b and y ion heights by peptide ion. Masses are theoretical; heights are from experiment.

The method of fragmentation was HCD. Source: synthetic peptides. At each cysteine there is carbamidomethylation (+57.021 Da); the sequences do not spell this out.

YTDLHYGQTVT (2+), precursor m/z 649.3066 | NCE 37
ion at 110.071, 960 (immonium H)
ion at 120.066, 880 (y1)
ion at 219.134, 340 (y2)
ion at 265.118, 490 (b2)
ion at 320.182, 20 (y3)
ion at 380.145, 460 (b3)
ion at 397.179, 10 (b6^2+)
ion at 403.196, 20 (y7^2+)
ion at 425.690, 40 (b7^2+)
ion at 489.719, 40 (b8^2+)
ion at 493.229, 110 (b4)
ion at 540.243, 30 (b9^2+)
ion at 630.288, 1000 (b5)
ion at 668.325, 40 (y6)
ion at 793.352, 450 (b6)
ion at 805.384, 40 (y7)
ion at 850.373, 230 (b7)
ion at 978.432, 380 (b8)
ion at 1033.495, 40 (y9)
ion at 1079.479, 140 (b9)
ion at 1134.543, 10 (y10)

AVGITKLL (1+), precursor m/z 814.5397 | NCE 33
ion at 171.113, 330 (b2)
ion at 228.134, 910 (b3)
ion at 245.186, 90 (y2)
ion at 341.218, 360 (b4)
ion at 373.281, 480 (y3)
ion at 442.266, 460 (b5)
ion at 474.329, 360 (y4)
ion at 570.361, 210 (b6)
ion at 587.413, 30 (y5)
ion at 644.434, 120 (y6)
ion at 683.445, 1000 (b7)
ion at 743.503, 20 (y7)

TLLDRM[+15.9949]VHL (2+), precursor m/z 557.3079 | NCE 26
ion at 215.139, 231 (b2)
ion at 269.161, 308 (y2)
ion at 450.242, 154 (y7^2+)
ion at 491.761, 1000 (b8^2+)
ion at 671.366, 77 (y5)
ion at 786.393, 77 (y6)
ion at 845.455, 385 (b7)
ion at 899.477, 231 (y7)

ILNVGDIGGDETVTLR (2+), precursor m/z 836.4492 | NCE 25
ion at 175.119, 40 (y1)
ion at 227.175, 140 (b2)
ion at 288.203, 20 (y2)
ion at 341.218, 460 (b3)
ion at 389.251, 90 (y3)
ion at 440.287, 140 (b4)
ion at 488.319, 30 (y4)
ion at 497.308, 40 (b5)
ion at 589.367, 30 (y5)
ion at 612.335, 160 (b6)
ion at 616.810, 20 (y12^2+)
ion at 666.344, 70 (y13^2+)
ion at 718.409, 50 (y6)
ion at 723.365, 200 (y14^2+)
ion at 725.419, 120 (b7)
ion at 779.907, 70 (y15^2+)
ion at 782.441, 30 (b8)
ion at 833.436, 40 (y7)
ion at 890.458, 180 (y8)
ion at 947.479, 1000 (y9)
ion at 1060.563, 280 (y10)
ion at 1175.590, 170 (y11)
ion at 1232.612, 970 (y12)
ion at 1331.680, 230 (y13)
ion at 1445.723, 130 (y14)

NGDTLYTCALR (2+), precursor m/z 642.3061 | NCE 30
ion at 172.072, 200 (b2)
ion at 175.119, 90 (y1)
ion at 287.099, 150 (b3)
ion at 288.203, 40 (y2)
ion at 359.240, 40 (y3)
ion at 388.146, 160 (b4)
ion at 501.230, 50 (b5)
ion at 519.271, 130 (y4)
ion at 620.318, 490 (y5)
ion at 783.382, 1000 (y6)
ion at 896.466, 360 (y7)
ion at 997.514, 320 (y8)
ion at 1112.541, 100 (y9)
ion at 1169.562, 40 (y10)

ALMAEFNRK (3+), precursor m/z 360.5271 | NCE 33
ion at 147.113, 80 (y1)
ion at 185.128, 200 (b2)
ion at 282.666, 120 (y4^2+)
ion at 303.214, 110 (y2)
ion at 316.169, 10 (b3)
ion at 347.188, 90 (y5^2+)
ion at 382.706, 250 (y6^2+)
ion at 417.257, 210 (y3)
ion at 448.226, 90 (y7^2+)
ion at 564.325, 790 (y4)
ion at 693.368, 730 (y5)
ion at 764.405, 1000 (y6)
ion at 895.445, 90 (y7)

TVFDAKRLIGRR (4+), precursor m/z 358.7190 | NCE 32
ion at 175.119, 1000 (y1)
ion at 194.624, 10 (y3^2+)
ion at 201.123, 160 (b2)
ion at 307.708, 30 (y5^2+)
ion at 323.886, 860 (y8^3+)
ion at 362.228, 290 (y9^3+)
ion at 385.759, 40 (y6^2+)
ion at 388.242, 110 (y3)
ion at 411.251, 650 (y10^3+)
ion at 444.274, 30 (y11^3+)
ion at 449.806, 110 (y7^2+)
ion at 485.325, 490 (y8^2+)
ion at 501.326, 40 (y4)
ion at 542.839, 770 (y9^2+)
ion at 614.410, 50 (y5)
ion at 616.373, 180 (y10^2+)

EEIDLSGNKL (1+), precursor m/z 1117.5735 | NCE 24
ion at 374.240, 110 (y3)
ion at 431.261, 620 (y4)
ion at 487.203, 140 (b4)
ion at 518.293, 800 (y5)
ion at 600.288, 220 (b5)
ion at 631.377, 1000 (y6)
ion at 687.320, 290 (b6)
ion at 744.341, 120 (b7)
ion at 746.404, 470 (y7)
ion at 858.384, 400 (b8)
ion at 859.488, 480 (y8)
ion at 986.479, 830 (b9)
ion at 988.531, 110 (y9)

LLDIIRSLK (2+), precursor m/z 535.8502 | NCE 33
ion at 147.113, 110 (y1)
ion at 227.175, 140 (b2)
ion at 342.202, 180 (b3)
ion at 347.229, 20 (y3)
ion at 365.253, 50 (y6^2+)
ion at 422.766, 80 (y7^2+)
ion at 479.308, 230 (y8^2+)
ion at 503.330, 70 (y4)
ion at 616.414, 200 (y5)
ion at 729.498, 220 (y6)
ion at 811.504, 60 (b7)
ion at 844.525, 1000 (y7)
ion at 924.588, 70 (b8)
ion at 957.609, 230 (y8)